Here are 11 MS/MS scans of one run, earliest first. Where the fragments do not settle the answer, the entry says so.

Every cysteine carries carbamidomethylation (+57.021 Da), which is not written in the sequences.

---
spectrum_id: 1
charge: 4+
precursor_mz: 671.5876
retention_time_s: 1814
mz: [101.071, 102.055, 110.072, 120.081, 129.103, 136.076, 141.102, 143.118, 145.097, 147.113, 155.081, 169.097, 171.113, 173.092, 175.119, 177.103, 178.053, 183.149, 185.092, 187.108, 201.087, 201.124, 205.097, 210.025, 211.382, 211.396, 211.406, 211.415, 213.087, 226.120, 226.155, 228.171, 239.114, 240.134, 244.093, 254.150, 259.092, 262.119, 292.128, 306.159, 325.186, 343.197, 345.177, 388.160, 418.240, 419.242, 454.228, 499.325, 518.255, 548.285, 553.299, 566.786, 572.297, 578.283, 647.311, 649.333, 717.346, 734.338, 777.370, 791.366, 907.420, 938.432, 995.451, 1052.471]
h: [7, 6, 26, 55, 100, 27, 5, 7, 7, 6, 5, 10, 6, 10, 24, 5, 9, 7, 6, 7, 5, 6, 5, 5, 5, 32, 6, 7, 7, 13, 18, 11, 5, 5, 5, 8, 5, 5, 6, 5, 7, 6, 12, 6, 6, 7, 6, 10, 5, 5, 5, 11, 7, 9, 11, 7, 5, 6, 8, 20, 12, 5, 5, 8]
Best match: ATVKVN[+0.9840]GAEIEHTAEPKEETEIMR, probable
Error: +1.6 ppm
Share of listed intensity explained: 25%
Cleavages seen: 11 of 23
Observed mass: 2682.321 Da
Peak labels: {"immonium H": 110.072, "y1": 175.119, "y7": 907.420, "y9++": 566.786, "b2": 173.092, "b5": 499.325, "b3-H2O": 254.150, "y13-NH3++": 777.370, "y5": 649.333, "y3": 419.242, "a2": 145.097, "immonium E": 102.055, "internal KVN[+0.9840]": 343.197, "b2-H2O": 155.081, "y4": 548.285, "y2": 306.159, "y12++": 717.346, "y8++": 518.255, "internal N[+0.9840]GA": 244.093}

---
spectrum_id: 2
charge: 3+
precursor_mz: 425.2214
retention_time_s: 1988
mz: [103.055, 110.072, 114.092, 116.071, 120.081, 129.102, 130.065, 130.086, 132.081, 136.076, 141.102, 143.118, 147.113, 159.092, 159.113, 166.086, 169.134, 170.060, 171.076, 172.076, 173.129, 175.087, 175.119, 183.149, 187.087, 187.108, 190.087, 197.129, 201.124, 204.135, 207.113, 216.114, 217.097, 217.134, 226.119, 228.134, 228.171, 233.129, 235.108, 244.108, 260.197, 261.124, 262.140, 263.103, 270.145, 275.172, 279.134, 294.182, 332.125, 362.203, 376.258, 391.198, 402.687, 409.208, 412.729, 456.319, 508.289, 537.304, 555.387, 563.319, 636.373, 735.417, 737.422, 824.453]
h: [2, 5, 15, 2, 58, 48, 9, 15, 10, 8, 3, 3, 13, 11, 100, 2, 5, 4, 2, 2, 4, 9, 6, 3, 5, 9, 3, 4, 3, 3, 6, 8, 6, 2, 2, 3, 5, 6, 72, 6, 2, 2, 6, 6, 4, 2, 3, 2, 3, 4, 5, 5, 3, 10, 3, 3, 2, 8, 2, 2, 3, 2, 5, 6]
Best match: SVDFSTVKFDK with an M+1 precursor, confident
Share of listed intensity explained: 68%
Cleavages seen: 8 of 10
Observed mass: 1272.642 Da (M+1 peak)
Peak labels: {"a2": 159.113, "internal FS": 235.108, "immonium F": 120.081, "y1-H2O": 129.102, "y1-NH3": 130.086, "y1": 147.113, "y3": 409.208, "b2": 187.108, "y4": 537.304, "y2": 262.140, "y7": 824.453, "internal DF": 263.103, "internal FS-CO": 207.113, "internal FS-H2O": 217.097, "internal VK": 228.171, "y3-H2O": 391.198, "y6": 737.422, "internal TV-CO": 173.129, "y5": 636.373, "y7++": 412.729, "internal TV": 201.124}

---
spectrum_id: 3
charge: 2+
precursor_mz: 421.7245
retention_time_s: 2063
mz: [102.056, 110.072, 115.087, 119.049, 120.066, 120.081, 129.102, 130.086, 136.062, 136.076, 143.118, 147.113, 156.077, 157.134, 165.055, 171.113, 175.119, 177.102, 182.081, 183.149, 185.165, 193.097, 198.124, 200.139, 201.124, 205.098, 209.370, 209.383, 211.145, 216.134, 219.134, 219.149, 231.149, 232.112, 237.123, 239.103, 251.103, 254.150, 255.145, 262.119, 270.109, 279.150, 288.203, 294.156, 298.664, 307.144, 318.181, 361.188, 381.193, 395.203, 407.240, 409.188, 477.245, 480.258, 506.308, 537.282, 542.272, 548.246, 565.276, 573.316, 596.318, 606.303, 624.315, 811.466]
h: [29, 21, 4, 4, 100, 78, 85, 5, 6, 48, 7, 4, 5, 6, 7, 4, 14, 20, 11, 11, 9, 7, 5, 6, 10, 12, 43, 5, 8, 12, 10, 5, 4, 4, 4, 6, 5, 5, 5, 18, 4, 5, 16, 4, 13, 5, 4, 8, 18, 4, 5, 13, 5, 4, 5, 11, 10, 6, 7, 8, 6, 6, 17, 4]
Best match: SKGFGFVT, probable
Error: +1.2 ppm
Share of listed intensity explained: 37%
Cleavages seen: 4 of 7
Observed mass: 841.434 Da
Peak labels: {"y1": 120.066, "immonium F": 120.081, "y1-H2O": 102.056, "internal GFG": 262.119, "b6": 624.315, "internal GFGF": 409.188, "b2": 216.134, "y2": 219.134, "y2-H2O": 201.124, "a6": 596.318, "b6-H2O": 606.303, "b3-H2O": 255.145, "b5": 477.245, "b2-H2O": 198.124}

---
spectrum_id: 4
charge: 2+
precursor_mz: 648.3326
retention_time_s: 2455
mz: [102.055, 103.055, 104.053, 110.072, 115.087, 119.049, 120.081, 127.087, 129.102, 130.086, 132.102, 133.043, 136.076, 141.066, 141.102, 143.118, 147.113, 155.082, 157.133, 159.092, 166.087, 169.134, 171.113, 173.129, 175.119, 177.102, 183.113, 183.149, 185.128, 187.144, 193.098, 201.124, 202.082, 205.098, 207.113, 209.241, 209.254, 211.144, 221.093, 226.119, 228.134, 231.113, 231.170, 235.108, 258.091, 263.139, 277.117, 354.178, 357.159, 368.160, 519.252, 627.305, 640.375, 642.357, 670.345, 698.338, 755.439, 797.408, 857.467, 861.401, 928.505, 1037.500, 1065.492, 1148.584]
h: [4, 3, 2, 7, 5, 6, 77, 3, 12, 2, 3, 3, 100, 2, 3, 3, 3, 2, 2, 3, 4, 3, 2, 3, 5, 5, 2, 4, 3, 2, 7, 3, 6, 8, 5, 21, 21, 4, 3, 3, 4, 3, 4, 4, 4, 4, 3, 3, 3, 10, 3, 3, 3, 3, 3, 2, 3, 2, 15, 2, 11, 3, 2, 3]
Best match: FGYAGGRPCVVL, confident
Error: +1.1 ppm
Share of listed intensity explained: 59%
Cleavages seen: 6 of 11
Observed mass: 1294.651 Da
Peak labels: {"immonium Y": 136.076, "immonium F": 120.081, "y8": 857.467, "y9": 928.505, "b3": 368.160, "b2": 205.098, "internal GY-CO": 193.098, "a2": 177.102, "internal YA-CO": 207.113, "y2": 231.170, "internal PC": 258.091, "internal YA": 235.108, "immonium C(cam)": 133.043, "a10": 1037.500, "internal PCV": 357.159, "internal GY": 221.093, "y1": 132.102, "y11": 1148.584, "b10": 1065.492}

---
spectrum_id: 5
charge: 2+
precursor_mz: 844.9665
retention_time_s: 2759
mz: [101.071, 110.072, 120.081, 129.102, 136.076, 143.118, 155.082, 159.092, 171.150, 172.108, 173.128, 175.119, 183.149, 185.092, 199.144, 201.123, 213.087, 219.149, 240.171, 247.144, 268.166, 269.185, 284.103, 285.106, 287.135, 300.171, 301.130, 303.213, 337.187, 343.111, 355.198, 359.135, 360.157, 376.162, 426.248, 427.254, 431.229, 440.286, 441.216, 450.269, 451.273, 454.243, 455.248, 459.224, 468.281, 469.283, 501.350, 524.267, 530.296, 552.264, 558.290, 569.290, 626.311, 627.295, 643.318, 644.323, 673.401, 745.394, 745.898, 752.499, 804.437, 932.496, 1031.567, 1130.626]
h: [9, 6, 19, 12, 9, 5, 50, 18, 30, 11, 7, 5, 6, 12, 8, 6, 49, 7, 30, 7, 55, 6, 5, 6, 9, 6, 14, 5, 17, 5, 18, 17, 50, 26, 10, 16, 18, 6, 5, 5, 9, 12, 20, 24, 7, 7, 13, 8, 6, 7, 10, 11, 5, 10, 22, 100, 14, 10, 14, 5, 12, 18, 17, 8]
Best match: VVPDFVVQMGDVVRK with an M+1 precursor, confident
Share of listed intensity explained: 21%
Cleavages seen: 8 of 14
Observed mass: 1687.918 Da (M+1 peak)
Peak labels: {"a2": 171.150, "immonium F": 120.081, "y8": 932.496, "y9": 1031.567, "y6": 673.401, "y13++ isotope": 745.898, "y4": 501.350, "y1-H2O": 129.102, "y7": 804.437, "y13++": 745.394, "b5": 558.290, "immonium Q": 101.071, "b2": 199.144, "y10": 1130.626, "a5": 530.296, "y2": 303.213}

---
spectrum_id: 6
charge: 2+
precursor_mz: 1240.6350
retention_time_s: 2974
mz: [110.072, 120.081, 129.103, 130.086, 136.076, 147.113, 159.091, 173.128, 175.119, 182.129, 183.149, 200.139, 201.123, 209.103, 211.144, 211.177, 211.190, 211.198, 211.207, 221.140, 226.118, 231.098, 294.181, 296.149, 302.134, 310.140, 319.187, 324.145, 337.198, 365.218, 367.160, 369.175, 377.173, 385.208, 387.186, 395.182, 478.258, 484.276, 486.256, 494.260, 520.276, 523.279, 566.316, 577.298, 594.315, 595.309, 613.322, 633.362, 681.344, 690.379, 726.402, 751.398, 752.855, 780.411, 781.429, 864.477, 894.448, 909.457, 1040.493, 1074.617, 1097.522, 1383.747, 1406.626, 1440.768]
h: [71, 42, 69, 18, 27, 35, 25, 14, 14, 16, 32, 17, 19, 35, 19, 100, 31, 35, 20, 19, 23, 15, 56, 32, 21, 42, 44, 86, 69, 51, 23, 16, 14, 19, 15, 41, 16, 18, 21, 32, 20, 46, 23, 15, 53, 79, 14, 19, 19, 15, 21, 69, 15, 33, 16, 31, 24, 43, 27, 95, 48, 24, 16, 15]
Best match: KAHWASVEMGPPDPILGVTEAFK, confident
Error: -0.6 ppm
Share of listed intensity explained: 76%
Cleavages seen: 17 of 22
Observed mass: 2479.255 Da
Peak labels: {"y10": 1074.617, "internal HW": 324.145, "y5": 595.309, "immonium H": 110.072, "y7": 751.398, "b3": 337.198, "y1-H2O": 129.103, "y2": 294.181, "b5": 594.315, "y3": 365.218, "b10": 1097.522, "b4": 523.279, "b3-H2O": 319.187, "b8": 909.457, "immonium F": 120.081, "internal PPD": 310.140, "internal AHW": 395.182, "y1": 147.113, "internal AH": 209.103, "b7": 780.411, "y4": 494.260, "internal PI-CO": 183.149, "internal HW-CO": 296.149, "y8": 864.477, "b9": 1040.493, "immonium W": 159.091, "y13": 1383.747, "internal GPPD": 367.160, "a5": 566.316, "internal TEA": 302.134, "internal PPDPI": 520.276, "internal PI": 211.144, "internal VT": 201.123, "internal PPDPIL": 633.362, "b6": 681.344, "y1-NH3": 130.086, "b2": 200.139, "b2-H2O": 182.129, "internal TE": 231.098, "y14": 1440.768, "internal ASVE": 387.186, "internal VT-CO": 173.128}

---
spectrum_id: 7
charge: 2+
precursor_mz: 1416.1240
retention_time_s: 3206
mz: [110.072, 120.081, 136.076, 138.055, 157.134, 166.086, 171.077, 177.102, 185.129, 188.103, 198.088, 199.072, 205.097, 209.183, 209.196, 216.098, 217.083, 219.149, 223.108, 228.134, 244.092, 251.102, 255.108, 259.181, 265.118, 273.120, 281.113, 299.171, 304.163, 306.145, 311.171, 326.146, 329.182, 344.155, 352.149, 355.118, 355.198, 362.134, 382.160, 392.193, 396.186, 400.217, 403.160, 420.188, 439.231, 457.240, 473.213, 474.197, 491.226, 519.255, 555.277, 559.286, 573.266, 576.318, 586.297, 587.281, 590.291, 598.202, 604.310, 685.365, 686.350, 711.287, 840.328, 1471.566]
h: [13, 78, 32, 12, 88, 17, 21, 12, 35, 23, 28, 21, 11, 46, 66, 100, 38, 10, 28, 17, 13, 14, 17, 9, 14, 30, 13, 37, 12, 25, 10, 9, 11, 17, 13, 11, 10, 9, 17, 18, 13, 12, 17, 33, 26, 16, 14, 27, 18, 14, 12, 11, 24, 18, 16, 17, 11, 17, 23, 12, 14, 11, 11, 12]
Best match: AINTGFVNEDSLVGCHAGDLESYTDF, probable
Error: -2.0 ppm
Share of listed intensity explained: 48%
Cleavages seen: 9 of 25
Observed mass: 2830.233 Da
Peak labels: {"a2": 157.134, "immonium F": 120.081, "b3": 299.171, "b2": 185.129, "internal NTGF": 420.188, "immonium Y": 136.076, "internal NTG": 273.120, "b5-H2O": 439.231, "internal TGF": 306.145, "b6": 604.310, "a6": 576.318, "b6-NH3": 587.281, "y3": 382.160, "internal NTG-H2O": 255.108, "y1": 166.086, "b6-H2O": 586.297, "b5": 457.240, "b7-NH3": 686.350, "internal SYT": 352.149, "internal AGD": 244.092, "y2": 281.113, "immonium H": 110.072, "b4": 400.217, "internal GFV": 304.163, "b7-H2O": 685.365, "y13": 1471.566, "internal GCH": 355.118, "internal INT": 329.182, "internal INT-H2O": 311.171}

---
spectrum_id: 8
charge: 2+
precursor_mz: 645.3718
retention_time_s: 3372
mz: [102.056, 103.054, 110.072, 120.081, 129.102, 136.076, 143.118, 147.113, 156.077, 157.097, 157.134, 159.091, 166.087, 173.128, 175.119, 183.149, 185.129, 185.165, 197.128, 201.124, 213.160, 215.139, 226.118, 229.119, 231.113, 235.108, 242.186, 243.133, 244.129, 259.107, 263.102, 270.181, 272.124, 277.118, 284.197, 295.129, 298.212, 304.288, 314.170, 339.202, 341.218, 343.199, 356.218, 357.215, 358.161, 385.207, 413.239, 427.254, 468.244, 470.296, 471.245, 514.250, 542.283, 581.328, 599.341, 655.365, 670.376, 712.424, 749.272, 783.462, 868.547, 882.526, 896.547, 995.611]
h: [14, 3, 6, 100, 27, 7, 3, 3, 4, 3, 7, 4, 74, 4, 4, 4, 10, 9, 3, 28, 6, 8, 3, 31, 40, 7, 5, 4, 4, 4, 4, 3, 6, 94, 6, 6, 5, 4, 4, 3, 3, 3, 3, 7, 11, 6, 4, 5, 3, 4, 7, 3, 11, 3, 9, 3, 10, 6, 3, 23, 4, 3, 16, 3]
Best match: IKDLEIALVEF, confident
Error: +0.9 ppm
Share of listed intensity explained: 73%
Cleavages seen: 9 of 10
Observed mass: 1288.729 Da
Peak labels: {"immonium F": 120.081, "y2-H2O": 277.118, "y1": 166.087, "internal DL": 229.119, "internal DL-CO": 201.124, "b7": 783.462, "b8": 896.547, "immonium E": 102.056, "internal DLE": 358.161, "internal IA": 185.129, "b5": 599.341, "internal LV-CO": 185.165, "internal LE-CO": 215.139, "b3": 357.215, "internal IA-CO": 157.134, "internal DLEI": 471.245, "internal LV": 213.160, "b6": 712.424, "y2": 295.129, "internal ALV": 284.197, "b2": 242.186, "internal IAL": 298.212, "internal LEIA": 427.254, "a8": 868.547, "b4": 470.296, "internal ALVE": 413.239, "internal KD": 244.129, "internal LE": 243.133, "internal EIA": 314.170, "b3-H2O": 339.202, "b5-H2O": 581.328, "internal LEI": 356.218, "b9": 995.611}

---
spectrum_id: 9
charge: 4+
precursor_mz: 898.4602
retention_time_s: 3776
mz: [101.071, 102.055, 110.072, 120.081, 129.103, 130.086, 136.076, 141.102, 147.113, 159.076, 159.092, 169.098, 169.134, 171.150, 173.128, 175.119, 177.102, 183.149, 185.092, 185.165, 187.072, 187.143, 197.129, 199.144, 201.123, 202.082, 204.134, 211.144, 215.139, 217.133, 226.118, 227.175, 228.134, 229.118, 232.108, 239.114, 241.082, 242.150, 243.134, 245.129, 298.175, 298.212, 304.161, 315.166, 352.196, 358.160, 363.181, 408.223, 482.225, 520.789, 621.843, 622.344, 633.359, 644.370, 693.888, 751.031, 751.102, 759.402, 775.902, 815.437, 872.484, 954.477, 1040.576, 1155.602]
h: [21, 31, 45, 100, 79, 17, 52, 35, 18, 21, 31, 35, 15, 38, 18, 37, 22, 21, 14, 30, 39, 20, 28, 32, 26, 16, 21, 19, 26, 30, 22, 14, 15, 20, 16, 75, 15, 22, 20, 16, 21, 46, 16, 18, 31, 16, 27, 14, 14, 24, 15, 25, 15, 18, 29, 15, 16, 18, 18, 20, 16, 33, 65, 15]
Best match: THLEDSLSLGRPMIIEDVGEELDPALDNILER with an M+1 precursor, probable
Share of listed intensity explained: 27%
Cleavages seen: 11 of 31
Observed mass: 3589.812 Da (M+1 peak)
Peak labels: {"b2": 239.114, "y9": 1040.576, "immonium H": 110.072, "y1": 175.119, "b17++": 954.477, "b3": 352.196, "immonium E": 102.055, "y9++": 520.789, "b14++": 775.902, "y5": 644.370, "y6": 759.402, "y7": 872.484, "internal LED": 358.160, "y2": 304.161, "y10": 1155.602}

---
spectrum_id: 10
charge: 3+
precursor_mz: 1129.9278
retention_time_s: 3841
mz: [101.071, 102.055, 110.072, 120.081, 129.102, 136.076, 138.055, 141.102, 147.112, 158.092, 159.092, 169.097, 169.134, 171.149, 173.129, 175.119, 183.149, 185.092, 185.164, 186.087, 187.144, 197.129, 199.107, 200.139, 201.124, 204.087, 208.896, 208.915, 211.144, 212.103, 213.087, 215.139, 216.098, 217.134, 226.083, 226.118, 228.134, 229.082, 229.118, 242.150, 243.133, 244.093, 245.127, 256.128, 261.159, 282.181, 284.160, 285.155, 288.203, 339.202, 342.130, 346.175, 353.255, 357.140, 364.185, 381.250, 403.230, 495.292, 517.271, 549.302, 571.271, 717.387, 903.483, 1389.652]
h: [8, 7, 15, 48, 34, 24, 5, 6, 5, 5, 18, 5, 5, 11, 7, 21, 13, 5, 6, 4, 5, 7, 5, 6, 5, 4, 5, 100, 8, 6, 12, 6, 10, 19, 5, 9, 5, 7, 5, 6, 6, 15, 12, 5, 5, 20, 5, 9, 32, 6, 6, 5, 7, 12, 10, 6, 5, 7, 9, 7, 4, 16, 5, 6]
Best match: VVSQYSSVLAPIAVNAVLSVCGGPDSVSLNDIR with an M+1 precursor, possible
Observed mass: 3386.762 Da (M+1 peak)
Peak labels: {"y2": 288.203, "immonium Y": 136.076, "y1": 175.119, "y6": 717.387, "a2": 171.149, "y4": 517.271, "immonium Q": 101.071, "y13": 1389.652, "y3": 403.230, "y1-NH3": 158.092, "y8": 903.483}

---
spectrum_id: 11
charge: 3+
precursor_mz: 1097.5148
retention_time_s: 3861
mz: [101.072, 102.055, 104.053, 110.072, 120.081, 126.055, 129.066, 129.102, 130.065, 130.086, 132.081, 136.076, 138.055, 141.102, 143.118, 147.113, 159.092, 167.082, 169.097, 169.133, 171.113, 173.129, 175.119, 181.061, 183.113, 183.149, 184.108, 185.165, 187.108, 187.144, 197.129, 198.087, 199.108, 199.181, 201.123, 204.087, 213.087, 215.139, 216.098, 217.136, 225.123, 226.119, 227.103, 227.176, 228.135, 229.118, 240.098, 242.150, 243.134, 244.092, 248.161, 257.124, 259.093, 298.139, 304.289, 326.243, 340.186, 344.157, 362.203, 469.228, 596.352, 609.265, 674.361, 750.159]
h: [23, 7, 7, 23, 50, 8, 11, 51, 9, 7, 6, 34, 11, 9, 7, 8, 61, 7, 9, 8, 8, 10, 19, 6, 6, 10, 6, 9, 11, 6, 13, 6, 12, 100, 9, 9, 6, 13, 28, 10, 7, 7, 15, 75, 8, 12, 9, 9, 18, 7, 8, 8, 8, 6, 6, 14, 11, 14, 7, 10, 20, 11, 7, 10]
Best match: LLVSQQMLEVEMMQDLYN[+0.9840]RVMESCNTK, unlikely or LLVSQQMLEVEMMQDLYNRVMESCNTK with an M+1 precursor, unlikely or LLVSQQ[+0.9840]MLEVEMMQDLYNRVMESCNTK, unlikely or LLVSQ[+0.9840]QMLEVEMMQDLYNRVMESCNTK, unlikely
Observed mass: 3289.523 Da
Peak labels, assuming the first: {"a2": 199.181, "b2": 227.176, "y1-H2O": 129.102, "immonium Y": 136.076, "immonium Q": 101.072, "b3": 326.243, "internal SQQ": 344.157, "y5": 609.265, "y2": 248.161, "y1": 147.113, "immonium M": 104.053, "y3": 362.203, "y1-NH3": 130.086, "immonium E": 102.055}

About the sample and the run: The specimen is from Macrostomum lignano. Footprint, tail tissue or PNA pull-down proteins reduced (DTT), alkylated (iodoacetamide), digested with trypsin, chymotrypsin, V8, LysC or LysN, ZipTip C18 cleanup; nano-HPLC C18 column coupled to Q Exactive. Sample conditions: strain: DV1. Proteins were proteolysed with trypsin. Peptides were fragmented with HCD and the spectra were recorded on Q Exactive.